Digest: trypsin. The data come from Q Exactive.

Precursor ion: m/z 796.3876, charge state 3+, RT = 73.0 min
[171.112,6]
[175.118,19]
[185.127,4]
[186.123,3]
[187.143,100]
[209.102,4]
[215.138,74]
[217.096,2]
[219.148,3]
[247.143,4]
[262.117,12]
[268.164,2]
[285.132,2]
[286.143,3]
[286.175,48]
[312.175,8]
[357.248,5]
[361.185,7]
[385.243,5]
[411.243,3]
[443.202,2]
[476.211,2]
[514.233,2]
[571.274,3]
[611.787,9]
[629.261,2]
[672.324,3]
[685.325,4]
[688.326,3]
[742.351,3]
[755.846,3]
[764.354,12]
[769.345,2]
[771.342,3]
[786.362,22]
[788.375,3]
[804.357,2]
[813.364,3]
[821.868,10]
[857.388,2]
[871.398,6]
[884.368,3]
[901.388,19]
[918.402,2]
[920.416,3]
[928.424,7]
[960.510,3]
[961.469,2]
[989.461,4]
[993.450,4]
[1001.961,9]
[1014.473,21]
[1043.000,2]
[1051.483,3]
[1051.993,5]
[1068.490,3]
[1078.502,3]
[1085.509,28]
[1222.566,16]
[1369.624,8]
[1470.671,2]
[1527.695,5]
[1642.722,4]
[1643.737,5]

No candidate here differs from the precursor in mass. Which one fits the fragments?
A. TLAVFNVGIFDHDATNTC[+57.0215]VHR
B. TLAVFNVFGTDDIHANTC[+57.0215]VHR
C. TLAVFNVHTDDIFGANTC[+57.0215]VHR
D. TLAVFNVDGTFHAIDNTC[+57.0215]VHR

Answer: D
Matching the b and y ions to the spectrum gives 16 for A, 19 for B, 17 for C and 26 for D.

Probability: 0.99
Fragment annotation: y1 (175.118), y2 (312.175), y3 (411.243), y4 (571.274), y4^2 (286.143), y5 (672.324), y6 (786.362), y7 (901.388), y8 (1014.473), y9 (1085.509), y10 (1222.566), y10^2 (611.787), y11 (1369.624), y11^2 (685.325), y12 (1470.671), y13 (1527.695), y13^2 (764.354), y14 (1642.722), y14^2 (821.868), y15^2 (871.398), y16^2 (928.424), y17^2 (1001.961), y18^2 (1051.483), b2 (215.138), b3 (286.175), b4 (385.243), y7-NH3 (884.368), y9-NH3 (1068.490), y13-NH3^2 (755.846), y17-NH3^2 (993.450), y19-NH3^2 (1078.502), b3-H2O (268.164), a2 (187.143), a4 (357.248), internal AV (171.112), internal LA (185.127), internal HA (209.102), internal VF-CO (219.148), internal VF (247.143), internal FN (262.117), internal FH (285.132), internal VFN (361.185), internal GTFH (443.202), internal FNVD (476.211), y18^2 iso1 (1051.993), y14 iso1 (1643.737)